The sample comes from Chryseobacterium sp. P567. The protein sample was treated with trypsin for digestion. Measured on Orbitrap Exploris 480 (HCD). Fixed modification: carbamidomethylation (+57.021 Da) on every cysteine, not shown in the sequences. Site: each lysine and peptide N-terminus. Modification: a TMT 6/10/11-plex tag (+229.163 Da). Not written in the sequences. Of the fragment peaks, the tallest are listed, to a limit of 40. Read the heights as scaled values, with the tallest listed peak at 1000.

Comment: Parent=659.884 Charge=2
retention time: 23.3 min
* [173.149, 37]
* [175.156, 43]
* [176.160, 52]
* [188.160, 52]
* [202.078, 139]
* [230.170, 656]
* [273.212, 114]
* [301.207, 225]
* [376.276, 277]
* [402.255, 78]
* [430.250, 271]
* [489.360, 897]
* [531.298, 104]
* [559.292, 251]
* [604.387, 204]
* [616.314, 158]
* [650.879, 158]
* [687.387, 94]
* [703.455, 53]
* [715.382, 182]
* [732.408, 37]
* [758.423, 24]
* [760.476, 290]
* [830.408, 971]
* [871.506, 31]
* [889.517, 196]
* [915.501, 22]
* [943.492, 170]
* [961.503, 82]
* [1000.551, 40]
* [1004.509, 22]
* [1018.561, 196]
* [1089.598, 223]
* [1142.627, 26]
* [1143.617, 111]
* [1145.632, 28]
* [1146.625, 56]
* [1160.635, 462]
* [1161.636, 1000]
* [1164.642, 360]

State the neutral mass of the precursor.
1317.753 Da, obtained as 2 × (m/z − 1.00728).

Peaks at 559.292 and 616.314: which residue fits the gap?
The gap equals 57.022 and corresponds to glycine (G), which has a residue mass of 57.021.

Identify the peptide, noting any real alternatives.
1. AEEGVDLK 0.99

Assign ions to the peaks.
cleaved tag: 230.17
a1: 273.21
b1: 301.21
y1: 376.28
a2: 402.26
b2: 430.25
y2: 489.36
a3: 531.30
b3: 559.29
y3: 604.39
b4: 616.31
precursor-H2O^2: 650.88
a5: 687.39
y4: 703.46
b5: 715.38
y5: 760.48
b6: 830.41
y6-H2O: 871.51
y6: 889.52
a7: 915.50
b7: 943.49
y7-H2O: 1000.55
y7: 1018.56